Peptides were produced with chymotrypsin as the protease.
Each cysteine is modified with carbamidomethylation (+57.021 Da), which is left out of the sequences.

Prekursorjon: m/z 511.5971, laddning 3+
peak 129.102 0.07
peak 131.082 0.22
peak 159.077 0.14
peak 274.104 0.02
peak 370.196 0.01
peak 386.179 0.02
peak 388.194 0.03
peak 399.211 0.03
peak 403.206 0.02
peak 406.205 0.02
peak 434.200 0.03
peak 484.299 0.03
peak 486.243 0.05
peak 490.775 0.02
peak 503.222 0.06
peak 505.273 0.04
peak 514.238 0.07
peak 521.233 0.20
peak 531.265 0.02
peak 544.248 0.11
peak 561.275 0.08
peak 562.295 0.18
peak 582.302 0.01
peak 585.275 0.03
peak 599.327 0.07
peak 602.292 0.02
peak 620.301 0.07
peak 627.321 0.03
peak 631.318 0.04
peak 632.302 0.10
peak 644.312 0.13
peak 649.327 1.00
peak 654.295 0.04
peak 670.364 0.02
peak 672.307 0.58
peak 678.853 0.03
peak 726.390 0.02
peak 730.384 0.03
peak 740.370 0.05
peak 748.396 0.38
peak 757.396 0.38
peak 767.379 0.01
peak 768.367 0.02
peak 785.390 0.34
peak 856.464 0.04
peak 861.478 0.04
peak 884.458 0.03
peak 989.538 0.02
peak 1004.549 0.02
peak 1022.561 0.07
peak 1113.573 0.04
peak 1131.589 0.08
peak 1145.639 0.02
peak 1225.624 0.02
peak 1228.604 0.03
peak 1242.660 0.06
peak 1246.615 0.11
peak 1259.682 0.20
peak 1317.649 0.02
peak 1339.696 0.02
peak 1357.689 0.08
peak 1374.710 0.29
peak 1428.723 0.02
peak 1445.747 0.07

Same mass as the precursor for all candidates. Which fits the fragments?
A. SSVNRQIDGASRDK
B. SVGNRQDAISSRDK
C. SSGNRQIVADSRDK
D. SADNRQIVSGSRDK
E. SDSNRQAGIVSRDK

Answer D: SADNRQIVSGSRDK. The counts of b and y ions that match are 2 for A, 2 for B, 3 for C, 16 for D and 2 for E.

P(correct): 99%
Fragment matches: y1-H2O (129.102), a2 (131.082), b2 (159.077), b3 (274.104), DNR internal (386.179), SGSR internal (388.194), NRQ internal (399.211), y4 (505.273), DNRQ internal (514.238), b5 (544.248), y5 (562.295), b12-H2O(2+) (627.321), y6-H2O (631.318), y6-NH3 (632.302), a6 (644.312), y6 (649.327), b6-H2O (654.295), b6 (672.307), y12-H2O(2+) (678.853), y7-H2O (730.384), y7 (748.396), a7 (757.396), b7-H2O (767.379), b7-NH3 (768.367), b7 (785.390), a8 (856.464), y8 (861.478), b8 (884.458), y9 (989.538), y10 (1145.639), y11-NH3 (1242.660), y11 (1259.682), y12-NH3 (1357.689), y12 (1374.710), y13-NH3 (1428.723), y13 (1445.747)